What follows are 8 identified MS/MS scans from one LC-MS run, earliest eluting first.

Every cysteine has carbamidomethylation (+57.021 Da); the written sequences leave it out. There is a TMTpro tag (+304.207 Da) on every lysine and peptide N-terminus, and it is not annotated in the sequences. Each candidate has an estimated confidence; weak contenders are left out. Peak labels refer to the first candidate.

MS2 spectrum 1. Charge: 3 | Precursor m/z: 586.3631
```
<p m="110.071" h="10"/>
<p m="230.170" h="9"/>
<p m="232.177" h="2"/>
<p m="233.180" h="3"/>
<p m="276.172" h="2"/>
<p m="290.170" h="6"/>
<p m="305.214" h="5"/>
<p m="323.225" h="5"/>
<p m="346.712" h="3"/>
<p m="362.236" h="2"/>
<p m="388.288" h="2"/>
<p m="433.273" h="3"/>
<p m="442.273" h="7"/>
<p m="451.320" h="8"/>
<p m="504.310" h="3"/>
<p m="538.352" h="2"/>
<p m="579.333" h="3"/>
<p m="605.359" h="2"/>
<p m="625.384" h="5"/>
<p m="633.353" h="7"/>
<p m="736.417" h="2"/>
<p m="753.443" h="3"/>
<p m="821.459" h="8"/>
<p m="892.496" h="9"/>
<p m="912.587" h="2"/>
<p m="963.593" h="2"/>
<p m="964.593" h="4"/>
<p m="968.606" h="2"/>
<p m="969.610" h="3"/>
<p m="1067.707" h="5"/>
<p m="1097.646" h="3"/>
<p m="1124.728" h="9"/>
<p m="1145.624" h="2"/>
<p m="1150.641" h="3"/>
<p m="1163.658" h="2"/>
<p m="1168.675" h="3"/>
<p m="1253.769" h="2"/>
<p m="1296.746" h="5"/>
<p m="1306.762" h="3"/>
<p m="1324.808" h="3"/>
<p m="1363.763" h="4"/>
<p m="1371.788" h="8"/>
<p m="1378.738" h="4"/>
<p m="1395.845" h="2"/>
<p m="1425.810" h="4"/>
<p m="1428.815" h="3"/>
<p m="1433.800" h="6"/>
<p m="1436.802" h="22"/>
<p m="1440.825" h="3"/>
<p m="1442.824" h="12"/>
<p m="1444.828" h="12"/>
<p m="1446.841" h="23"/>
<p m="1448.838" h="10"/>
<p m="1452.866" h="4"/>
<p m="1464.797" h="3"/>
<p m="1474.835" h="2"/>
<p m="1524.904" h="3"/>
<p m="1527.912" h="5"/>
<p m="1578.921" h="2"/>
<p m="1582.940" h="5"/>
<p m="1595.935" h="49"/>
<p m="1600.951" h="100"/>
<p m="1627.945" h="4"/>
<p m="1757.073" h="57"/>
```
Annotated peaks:
* 305.214 = cleaved tag
* 362.236 = b1
* 433.273 = b2
* 442.273 = y7+++
* 451.320 = y1
* 504.310 = b3
* 605.359 = a4
* 633.353 = b4
* 1067.707 = y4
* 1124.728 = y5
* 1253.769 = y6
* 1306.762 = b8
* 1324.808 = y7
* 1395.845 = y8
* 1757.073 = precursor
Top hit: GAAEGPSKK
Est. probability: 0.90
Modified residues: only the fixed ones | Precursor error: +0.6 ppm | Backbone bonds with an ion: 6 of 8 | Measured neutral mass: 1756.067 Da | Residues whose order the peaks leave open: P6-K8

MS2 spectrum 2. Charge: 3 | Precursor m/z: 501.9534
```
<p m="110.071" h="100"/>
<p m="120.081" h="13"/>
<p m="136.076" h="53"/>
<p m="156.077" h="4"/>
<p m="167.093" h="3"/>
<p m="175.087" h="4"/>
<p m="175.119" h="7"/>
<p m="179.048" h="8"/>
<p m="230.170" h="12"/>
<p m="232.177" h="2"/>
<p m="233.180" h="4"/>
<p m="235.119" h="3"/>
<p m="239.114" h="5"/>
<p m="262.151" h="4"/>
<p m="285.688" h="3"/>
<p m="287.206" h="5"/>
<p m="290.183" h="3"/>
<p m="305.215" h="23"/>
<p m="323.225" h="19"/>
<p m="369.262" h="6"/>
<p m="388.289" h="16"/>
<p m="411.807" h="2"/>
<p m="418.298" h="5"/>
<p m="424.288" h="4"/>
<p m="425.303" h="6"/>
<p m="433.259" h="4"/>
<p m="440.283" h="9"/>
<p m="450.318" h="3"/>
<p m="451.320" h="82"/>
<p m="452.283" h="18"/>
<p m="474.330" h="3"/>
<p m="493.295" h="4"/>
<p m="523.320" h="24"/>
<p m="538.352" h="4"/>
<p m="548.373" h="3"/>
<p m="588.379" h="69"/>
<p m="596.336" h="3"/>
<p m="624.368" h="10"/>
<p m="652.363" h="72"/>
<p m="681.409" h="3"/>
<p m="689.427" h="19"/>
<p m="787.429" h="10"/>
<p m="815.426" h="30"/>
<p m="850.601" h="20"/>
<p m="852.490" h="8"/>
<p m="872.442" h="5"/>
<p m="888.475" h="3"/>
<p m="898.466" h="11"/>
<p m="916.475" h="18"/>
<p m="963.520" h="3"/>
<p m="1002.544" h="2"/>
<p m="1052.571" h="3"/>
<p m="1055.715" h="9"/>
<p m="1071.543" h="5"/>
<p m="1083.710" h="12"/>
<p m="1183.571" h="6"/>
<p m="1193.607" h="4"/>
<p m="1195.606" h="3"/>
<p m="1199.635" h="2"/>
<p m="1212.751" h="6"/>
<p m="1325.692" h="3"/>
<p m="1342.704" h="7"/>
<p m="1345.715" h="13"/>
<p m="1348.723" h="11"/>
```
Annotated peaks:
* 110.071 = imm(H)
* 120.081 = imm(F)
* 136.076 = imm(Y)
* 239.114 = TH internal
* 305.215 = cleaved tag
* 424.288 = a1
* 451.320 = y1
* 452.283 = b1
* 523.320 = b2
* 588.379 = y2
* 624.368 = a3
* 652.363 = b3
* 689.427 = y3
* 787.429 = a4
* 815.426 = b4
* 852.490 = y4
* 888.475 = a5
* 898.466 = b5-H2O
* 916.475 = b5
* 963.520 = y5-H2O
* 1052.571 = y6
Top hit: FAEYTHK
Est. probability: 0.99
Modified residues: only the fixed ones | Precursor error: +0.3 ppm | Backbone bonds with an ion: 6 of 6 | Species: Rattus norvegicus | Measured neutral mass: 1502.838 Da | Residues whose order the peaks leave open: none

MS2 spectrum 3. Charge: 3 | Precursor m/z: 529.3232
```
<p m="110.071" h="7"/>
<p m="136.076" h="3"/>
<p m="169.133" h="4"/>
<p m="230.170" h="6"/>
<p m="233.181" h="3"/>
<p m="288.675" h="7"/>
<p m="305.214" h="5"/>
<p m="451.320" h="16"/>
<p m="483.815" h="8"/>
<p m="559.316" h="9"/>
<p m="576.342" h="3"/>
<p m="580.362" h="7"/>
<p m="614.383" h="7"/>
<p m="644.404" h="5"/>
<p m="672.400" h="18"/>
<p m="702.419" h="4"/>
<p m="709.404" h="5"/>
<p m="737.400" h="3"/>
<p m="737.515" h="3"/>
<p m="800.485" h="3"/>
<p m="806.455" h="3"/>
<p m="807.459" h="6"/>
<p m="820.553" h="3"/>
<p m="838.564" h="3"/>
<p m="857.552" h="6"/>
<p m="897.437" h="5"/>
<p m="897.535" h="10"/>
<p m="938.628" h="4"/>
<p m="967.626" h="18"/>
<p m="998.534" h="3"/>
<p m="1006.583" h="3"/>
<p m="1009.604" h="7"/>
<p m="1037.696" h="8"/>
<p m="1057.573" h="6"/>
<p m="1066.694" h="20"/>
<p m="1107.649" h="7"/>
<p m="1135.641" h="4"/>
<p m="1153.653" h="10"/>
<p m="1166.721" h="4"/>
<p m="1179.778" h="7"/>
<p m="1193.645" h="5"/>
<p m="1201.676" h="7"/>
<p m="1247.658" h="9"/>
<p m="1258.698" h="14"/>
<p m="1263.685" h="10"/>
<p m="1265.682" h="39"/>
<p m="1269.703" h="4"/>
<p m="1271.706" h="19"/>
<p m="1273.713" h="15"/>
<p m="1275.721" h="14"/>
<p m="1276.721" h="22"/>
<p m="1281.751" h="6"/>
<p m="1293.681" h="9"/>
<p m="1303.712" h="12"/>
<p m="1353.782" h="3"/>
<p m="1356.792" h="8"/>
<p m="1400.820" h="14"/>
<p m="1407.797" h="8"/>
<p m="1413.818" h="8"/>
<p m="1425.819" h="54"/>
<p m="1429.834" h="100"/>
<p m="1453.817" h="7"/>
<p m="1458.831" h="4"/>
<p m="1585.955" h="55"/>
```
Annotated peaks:
* 136.076 = imm(Y)
* 288.675 = b2++
* 305.214 = cleaved tag
* 451.320 = y1
* 559.316 = b2-NH3
* 576.342 = b2
* 614.383 = y2
* 672.400 = b3-NH3
* 800.485 = y4
* 897.535 = y5
* 1107.649 = a7
* 1135.641 = b7
* 1166.721 = y7
* 1585.955 = precursor
Top hit: DRIPVSYK
Est. probability: 0.90
Modified residues: only the fixed ones | Precursor error: -0.4 ppm | Backbone bonds with an ion: 6 of 7 | Species: Rattus norvegicus | Measured neutral mass: 1584.948 Da | Residues whose order the peaks leave open: V5-S6

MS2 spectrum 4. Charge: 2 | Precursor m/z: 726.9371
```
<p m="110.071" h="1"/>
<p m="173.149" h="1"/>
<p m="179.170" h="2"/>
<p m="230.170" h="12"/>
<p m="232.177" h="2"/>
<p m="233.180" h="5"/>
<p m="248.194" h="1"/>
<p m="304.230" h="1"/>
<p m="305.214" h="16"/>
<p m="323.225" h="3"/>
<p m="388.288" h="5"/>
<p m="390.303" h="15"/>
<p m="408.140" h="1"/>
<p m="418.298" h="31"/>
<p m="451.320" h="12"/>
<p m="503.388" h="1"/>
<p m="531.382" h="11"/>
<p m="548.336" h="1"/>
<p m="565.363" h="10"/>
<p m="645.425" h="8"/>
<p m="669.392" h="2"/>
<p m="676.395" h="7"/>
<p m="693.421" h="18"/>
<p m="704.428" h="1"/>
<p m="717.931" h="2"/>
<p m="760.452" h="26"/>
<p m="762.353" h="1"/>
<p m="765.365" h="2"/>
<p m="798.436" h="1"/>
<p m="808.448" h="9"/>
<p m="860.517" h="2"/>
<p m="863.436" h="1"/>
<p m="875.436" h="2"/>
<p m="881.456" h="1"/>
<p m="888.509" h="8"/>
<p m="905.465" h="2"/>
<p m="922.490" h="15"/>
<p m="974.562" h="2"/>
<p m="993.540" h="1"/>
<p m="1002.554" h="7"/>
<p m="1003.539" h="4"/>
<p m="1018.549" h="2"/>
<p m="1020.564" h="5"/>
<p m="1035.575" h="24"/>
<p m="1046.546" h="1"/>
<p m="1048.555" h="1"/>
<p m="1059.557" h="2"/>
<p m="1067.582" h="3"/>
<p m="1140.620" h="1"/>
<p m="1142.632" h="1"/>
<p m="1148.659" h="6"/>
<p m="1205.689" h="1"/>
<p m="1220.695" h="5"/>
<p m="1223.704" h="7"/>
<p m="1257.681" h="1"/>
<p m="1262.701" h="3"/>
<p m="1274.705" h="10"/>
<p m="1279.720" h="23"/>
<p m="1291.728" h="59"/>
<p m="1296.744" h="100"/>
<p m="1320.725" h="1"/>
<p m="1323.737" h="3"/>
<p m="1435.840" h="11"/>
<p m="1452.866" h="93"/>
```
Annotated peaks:
* 305.214 = cleaved tag
* 390.303 = a1
* 418.298 = b1
* 451.320 = y1
* 503.388 = a2
* 531.382 = b2
* 548.336 = y2-NH3
* 565.363 = y2
* 645.425 = b3
* 676.395 = y3-NH3
* 693.421 = y3
* 717.931 = precursor-H2O++
* 760.452 = b4
* 808.448 = y4
* 860.517 = a5
* 888.509 = b5
* 905.465 = y5-NH3
* 922.490 = y5
* 974.562 = a6
* 1002.554 = b6
* 1018.549 = y6-NH3
* 1035.575 = y6
* 1452.866 = precursor
Top hit: ILNDQNK
Est. probability: 0.99
Modified residues: only the fixed ones | Precursor error: +0.2 ppm | Backbone bonds with an ion: 6 of 6 | Species: Rattus norvegicus | Measured neutral mass: 1451.860 Da | Residues whose order the peaks leave open: none

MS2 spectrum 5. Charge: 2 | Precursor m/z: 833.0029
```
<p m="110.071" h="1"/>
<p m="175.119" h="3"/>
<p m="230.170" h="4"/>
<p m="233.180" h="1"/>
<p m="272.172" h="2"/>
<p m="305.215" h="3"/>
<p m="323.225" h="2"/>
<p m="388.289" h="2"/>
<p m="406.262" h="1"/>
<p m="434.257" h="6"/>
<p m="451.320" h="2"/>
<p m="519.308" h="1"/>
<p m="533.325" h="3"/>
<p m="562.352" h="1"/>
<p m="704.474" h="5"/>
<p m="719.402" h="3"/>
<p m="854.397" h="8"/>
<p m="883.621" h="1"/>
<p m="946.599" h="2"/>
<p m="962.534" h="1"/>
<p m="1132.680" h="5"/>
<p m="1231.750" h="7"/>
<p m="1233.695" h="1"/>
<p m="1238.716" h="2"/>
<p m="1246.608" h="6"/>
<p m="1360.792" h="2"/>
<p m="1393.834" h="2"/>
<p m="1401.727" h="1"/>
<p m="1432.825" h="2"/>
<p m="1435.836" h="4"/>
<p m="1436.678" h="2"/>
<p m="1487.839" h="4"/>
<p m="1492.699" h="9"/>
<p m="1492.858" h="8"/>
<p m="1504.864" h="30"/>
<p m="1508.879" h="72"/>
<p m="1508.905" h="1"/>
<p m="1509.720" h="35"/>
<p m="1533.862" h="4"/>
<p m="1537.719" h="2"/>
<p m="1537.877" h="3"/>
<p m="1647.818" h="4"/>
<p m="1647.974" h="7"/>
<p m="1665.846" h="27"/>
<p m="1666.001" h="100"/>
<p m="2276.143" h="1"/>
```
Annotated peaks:
* 175.119 = y1
* 272.172 = y2
* 305.215 = cleaved tag
* 406.262 = a1
* 434.257 = b1
* 533.325 = b2
* 704.474 = y3
* 719.402 = b3
* 946.599 = y5
* 1132.680 = y6
* 1231.750 = y7
* 1393.834 = b6
Top hit: EVWLEKPR
Est. probability: 0.90
Modified residues: only the fixed ones | Precursor error: +0.3 ppm | Backbone bonds with an ion: 6 of 7 | Measured neutral mass: 1663.991 Da | Residues whose order the peaks leave open: L4-E5

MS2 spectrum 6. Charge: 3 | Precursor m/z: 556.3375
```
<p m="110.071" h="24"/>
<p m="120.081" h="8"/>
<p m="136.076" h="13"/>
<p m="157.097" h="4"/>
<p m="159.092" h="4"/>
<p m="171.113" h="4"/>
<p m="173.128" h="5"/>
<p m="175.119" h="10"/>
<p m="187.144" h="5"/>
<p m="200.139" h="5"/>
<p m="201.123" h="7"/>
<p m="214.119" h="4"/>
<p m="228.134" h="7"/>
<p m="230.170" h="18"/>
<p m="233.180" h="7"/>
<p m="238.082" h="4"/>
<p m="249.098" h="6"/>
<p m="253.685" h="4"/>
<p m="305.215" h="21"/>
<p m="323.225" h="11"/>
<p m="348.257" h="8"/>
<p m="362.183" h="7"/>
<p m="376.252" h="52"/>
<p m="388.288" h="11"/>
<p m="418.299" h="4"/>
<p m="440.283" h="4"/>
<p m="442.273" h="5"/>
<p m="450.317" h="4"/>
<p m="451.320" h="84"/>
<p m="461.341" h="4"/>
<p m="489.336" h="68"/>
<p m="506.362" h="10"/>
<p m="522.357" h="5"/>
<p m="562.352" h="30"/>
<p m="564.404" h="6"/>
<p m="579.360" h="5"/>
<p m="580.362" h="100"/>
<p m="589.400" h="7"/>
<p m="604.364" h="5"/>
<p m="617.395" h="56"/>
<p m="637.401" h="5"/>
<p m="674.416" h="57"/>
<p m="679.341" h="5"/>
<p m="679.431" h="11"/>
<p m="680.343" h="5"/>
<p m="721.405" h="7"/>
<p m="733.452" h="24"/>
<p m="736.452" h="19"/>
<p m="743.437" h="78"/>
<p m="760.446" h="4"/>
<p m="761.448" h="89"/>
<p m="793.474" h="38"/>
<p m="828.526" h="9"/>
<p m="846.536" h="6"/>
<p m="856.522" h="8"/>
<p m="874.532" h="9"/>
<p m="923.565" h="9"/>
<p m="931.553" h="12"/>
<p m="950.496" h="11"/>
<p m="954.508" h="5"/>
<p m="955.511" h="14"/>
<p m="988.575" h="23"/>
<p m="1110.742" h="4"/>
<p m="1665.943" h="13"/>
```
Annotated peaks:
* 157.097 = GV internal
* 171.113 = LG internal
* 173.128 = SL-CO internal
* 201.123 = SL internal
* 214.119 = GGV internal
* 228.134 = LGG internal
* 305.215 = cleaved tag
* 348.257 = a1
* 376.252 = b1
* 451.320 = y1
* 461.341 = a2
* 489.336 = b2
* 562.352 = y2-H2O
* 580.362 = y2
* 589.400 = a3
* 617.395 = b3
* 674.416 = b4
* 679.431 = y3
* 733.452 = a5
* 736.452 = y4
* 743.437 = b5-H2O
* 761.448 = b5
* 793.474 = y5
* 846.536 = a6
* 856.522 = b6-H2O
* 874.532 = b6
* 931.553 = b7
* 988.575 = b8
Top hit: ALQGSLGGVEK
Est. probability: 0.99
Modified residues: only the fixed ones | Precursor error: -0.2 ppm | Backbone bonds with an ion: 10 of 10 | Species: Rattus norvegicus | Measured neutral mass: 1665.991 Da | Residues whose order the peaks leave open: none

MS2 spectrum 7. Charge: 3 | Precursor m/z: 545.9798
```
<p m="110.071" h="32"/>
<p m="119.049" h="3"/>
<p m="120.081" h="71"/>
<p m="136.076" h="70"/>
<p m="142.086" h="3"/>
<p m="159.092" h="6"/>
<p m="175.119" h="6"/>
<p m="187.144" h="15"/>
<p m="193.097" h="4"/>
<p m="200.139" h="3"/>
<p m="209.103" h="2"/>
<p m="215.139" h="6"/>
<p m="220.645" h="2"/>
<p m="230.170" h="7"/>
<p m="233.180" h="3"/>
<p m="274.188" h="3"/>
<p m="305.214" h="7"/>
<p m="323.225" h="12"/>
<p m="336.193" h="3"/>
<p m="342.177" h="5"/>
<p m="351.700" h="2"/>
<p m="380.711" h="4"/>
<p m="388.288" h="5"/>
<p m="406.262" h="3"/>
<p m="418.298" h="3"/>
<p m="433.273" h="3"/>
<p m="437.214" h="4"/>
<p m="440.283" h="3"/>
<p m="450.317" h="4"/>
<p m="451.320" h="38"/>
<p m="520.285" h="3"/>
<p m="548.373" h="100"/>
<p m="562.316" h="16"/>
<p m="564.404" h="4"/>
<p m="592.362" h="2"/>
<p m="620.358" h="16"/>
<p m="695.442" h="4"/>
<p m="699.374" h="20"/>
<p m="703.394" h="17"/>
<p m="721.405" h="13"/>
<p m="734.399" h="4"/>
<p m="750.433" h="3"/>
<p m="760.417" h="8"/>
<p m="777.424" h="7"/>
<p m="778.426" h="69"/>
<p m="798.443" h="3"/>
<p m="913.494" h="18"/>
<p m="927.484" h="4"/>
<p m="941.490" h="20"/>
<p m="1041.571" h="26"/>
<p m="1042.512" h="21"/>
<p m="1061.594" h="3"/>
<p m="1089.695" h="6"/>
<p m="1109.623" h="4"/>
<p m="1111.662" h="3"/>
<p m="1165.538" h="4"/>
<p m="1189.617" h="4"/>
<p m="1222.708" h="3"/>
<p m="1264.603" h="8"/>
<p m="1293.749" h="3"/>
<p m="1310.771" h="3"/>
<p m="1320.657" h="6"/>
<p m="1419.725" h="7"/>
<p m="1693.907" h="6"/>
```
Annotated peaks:
* 120.081 = imm(F)
* 136.076 = imm(Y)
* 305.214 = cleaved tag
* 406.262 = b1
* 451.320 = y1
* 548.373 = y2
* 592.362 = a3
* 620.358 = b3
* 695.442 = y3
* 703.394 = b4-H2O
* 721.405 = b4
* 750.433 = a5
* 760.417 = b5-H2O
* 778.426 = b5
* 913.494 = a6
* 941.490 = b6
Top hit: TDVTGYFPK
Est. probability: 0.99
Modified residues: only the fixed ones | Precursor error: +0.7 ppm | Backbone bonds with an ion: 7 of 8 | Species: Rattus norvegicus | Measured neutral mass: 1634.918 Da | Residues whose order the peaks leave open: D2-V3

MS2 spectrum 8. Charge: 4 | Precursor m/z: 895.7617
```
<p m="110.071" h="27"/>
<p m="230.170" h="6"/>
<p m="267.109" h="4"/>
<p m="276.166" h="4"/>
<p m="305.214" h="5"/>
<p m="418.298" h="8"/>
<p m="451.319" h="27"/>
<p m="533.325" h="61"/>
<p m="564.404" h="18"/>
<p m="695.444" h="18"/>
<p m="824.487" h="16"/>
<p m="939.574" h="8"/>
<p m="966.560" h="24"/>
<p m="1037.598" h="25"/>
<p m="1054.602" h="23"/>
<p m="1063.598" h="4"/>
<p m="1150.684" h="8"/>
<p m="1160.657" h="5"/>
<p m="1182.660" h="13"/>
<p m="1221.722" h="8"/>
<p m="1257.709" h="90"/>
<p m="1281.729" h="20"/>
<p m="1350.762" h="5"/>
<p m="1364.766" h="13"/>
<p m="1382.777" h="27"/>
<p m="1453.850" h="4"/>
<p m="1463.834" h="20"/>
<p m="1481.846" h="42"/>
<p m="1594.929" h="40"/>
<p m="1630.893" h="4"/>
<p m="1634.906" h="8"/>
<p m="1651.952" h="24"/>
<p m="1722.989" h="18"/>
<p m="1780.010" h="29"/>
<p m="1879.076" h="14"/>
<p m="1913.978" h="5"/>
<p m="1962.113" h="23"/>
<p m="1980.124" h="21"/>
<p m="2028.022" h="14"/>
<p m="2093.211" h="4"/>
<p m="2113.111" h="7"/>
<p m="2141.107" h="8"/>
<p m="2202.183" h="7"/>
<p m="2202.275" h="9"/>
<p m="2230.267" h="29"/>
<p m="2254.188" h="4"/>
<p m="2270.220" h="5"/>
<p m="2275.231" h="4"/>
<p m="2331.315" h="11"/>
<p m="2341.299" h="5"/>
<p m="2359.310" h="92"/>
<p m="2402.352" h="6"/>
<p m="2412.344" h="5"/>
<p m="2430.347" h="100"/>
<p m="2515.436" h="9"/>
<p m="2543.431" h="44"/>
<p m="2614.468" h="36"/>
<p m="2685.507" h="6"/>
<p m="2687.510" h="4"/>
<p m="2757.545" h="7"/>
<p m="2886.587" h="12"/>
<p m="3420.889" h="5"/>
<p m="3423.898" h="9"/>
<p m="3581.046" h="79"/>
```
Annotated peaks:
* 110.071 = imm(H)
* 267.109 = HE internal
* 305.214 = cleaved tag
* 451.319 = y1
* 564.404 = y2
* 695.444 = y3
* 824.487 = y4
* 939.574 = b3
* 966.560 = y6
* 1037.598 = y7
* 1054.602 = b4
* 1063.598 = y25+++
* 1150.684 = y8
* 1182.660 = b5
* 1221.722 = y9
* 1281.729 = b6
* 1350.762 = y10
* 1364.766 = b7-H2O
* 1382.777 = b7
* 1453.850 = a8
* 1463.834 = b8-H2O
* 1481.846 = b8
* 1594.929 = b9
* 1651.952 = b10
* 1722.989 = b11
* 1780.010 = b12
* 1879.076 = b13
* 1962.113 = b14-H2O
* 1980.124 = b14
* 2093.211 = b15
* 2202.275 = a16
* 2230.267 = b16
* 2331.315 = a17
* 2341.299 = b17-H2O
* 2359.310 = b17
* 2402.352 = a18
* 2412.344 = b18-H2O
* 2430.347 = b18
* 2515.436 = a19
* 2543.431 = b19
* 2614.468 = b20
* 2685.507 = b21
Top hit: SKDDQVTVIGAGVTLHEALAAAEMLK
Est. probability: 0.99
Modified residues: only the fixed ones | Precursor error: +0.4 ppm | Backbone bonds with an ion: 24 of 25 | Species: Rattus norvegicus | Measured neutral mass: 3579.018 Da | Residues whose order the peaks leave open: K2-D3

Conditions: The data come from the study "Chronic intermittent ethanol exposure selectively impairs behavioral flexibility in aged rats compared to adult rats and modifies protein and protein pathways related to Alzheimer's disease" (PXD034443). Organism: Rattus norvegicus. The sample: material: hippocampus; time: young adult (8 weeks old at start); tmt mix: ethanol gavage and water gavage rats; fraction: 8. Proteins were proteolysed with trypsin. Measured on Q Exactive HF.